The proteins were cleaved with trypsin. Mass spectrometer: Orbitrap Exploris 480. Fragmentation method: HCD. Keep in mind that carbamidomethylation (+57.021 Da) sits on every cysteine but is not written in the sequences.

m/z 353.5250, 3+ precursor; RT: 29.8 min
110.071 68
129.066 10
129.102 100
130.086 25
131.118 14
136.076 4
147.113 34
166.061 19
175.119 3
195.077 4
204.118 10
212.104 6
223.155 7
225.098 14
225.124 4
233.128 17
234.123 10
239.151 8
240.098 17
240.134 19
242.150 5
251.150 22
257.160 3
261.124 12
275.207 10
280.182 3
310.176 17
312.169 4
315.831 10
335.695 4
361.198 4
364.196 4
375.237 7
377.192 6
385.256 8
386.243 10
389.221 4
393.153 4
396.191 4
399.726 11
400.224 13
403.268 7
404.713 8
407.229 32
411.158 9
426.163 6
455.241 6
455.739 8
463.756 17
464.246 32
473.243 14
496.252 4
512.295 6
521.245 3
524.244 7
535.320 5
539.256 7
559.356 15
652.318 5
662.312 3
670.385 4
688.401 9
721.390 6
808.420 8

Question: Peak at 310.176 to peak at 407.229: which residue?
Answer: Spacing 97.053 -> proline (P), residue mass 97.053.

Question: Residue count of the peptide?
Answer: The peptide has 9 residues.

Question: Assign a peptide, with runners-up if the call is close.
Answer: {"IHSGEKPYK": "fairly high, 85%", "LHSGEKPYK": "very low, 15%"}
The sequence fits with Ile and with Leu.

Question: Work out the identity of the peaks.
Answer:
| m/z | ion |
|---|---|
| 129.102 | y1-H2O |
| 110.071 | Imm-H |
| 147.113 | y1 |
| 407.229 | y3 |
| 130.086 | y1-NH3 |
| 251.150 | b2 |
| 310.176 | y2 |
| 473.243 | y8++ |
| 315.831 | y8+++ |
| 204.118 | y3++ |
| 404.713 | y7++ |
| 808.420 | y7 |
| 223.155 | a2 |
| 524.244 | b5 |
| 377.192 | b4-H2O |
| 721.390 | y6 |
| 535.320 | y4 |
| 136.076 | Imm-Y |
| 496.252 | a5 |
| 389.221 | y3-H2O |
| 361.198 | y6++ |